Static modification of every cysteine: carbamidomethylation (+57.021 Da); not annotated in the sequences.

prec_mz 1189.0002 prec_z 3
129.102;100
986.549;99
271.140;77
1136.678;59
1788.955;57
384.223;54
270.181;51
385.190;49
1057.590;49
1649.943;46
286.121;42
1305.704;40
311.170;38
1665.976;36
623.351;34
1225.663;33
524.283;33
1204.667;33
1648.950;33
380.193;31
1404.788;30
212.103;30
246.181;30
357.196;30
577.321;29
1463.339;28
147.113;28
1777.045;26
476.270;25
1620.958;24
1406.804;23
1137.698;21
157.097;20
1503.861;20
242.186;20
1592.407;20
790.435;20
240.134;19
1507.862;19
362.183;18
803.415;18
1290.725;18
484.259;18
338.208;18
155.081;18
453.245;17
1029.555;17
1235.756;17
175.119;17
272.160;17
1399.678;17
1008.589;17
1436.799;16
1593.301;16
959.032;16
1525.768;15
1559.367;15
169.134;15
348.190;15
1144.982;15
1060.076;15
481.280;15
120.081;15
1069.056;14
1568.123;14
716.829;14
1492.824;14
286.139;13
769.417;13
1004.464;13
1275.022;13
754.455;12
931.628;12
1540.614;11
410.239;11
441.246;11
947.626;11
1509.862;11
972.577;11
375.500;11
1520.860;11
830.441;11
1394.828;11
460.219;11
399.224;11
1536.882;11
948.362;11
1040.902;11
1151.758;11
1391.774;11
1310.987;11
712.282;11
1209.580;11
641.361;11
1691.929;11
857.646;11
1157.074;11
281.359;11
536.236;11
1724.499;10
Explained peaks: 120.081 immonium F, 129.102 a1, 147.113 y1, 155.081 internal PG, 157.097 b1, 242.186 internal LK, 246.181 y2, 270.181 internal GVL, 271.140 b3, 272.160 internal IGT, 286.121 internal PGM, 311.170 internal PVN, 348.190 internal VTF, 384.223 b4, 385.190 internal PGMV, 410.239 internal PVNV, 441.246 b5, 476.270 y4, 484.259 internal PGMVV, 524.283 b6-H2O, 577.321 y5, 623.351 b7-H2O, 641.361 b7, 790.435 y7, 959.032 y18^2, 986.549 y9, 1057.590 y10, 1204.667 y11, 1305.704 y12, 1404.788 y13, 1436.799 b15, 1503.861 y14, 1648.950 b17, 1649.943 b17 M+1, 1691.929 y16, 1777.045 b18, 1788.955 y17
Possible identities:
#1 [+43.0058]-IGGIGTVPVGRVETGVLKPGMVVTFAPVNVTTEVK, probability 99%
Modified residues: carbamylation on the N-terminus; Elemental formula: C160H270N42O47S; Backbone bonds with an ion: 20 of 34; Stretches of unproven order: T6-V7, P8-G15, V16-L17, G20-M21, P27-V28, N29-V30, T32-E33

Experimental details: Sample from Homo sapiens. Conditions of this sample: clinical group: histologically normal; time: fetal; material: ovary; extract: basic reversed-phase peptide fractionation; method: basic reversed-phase fractionation, LTQ Orbitrap Elite; fraction: 02. The sample was digested using trypsin. Fragmentation type: HCD.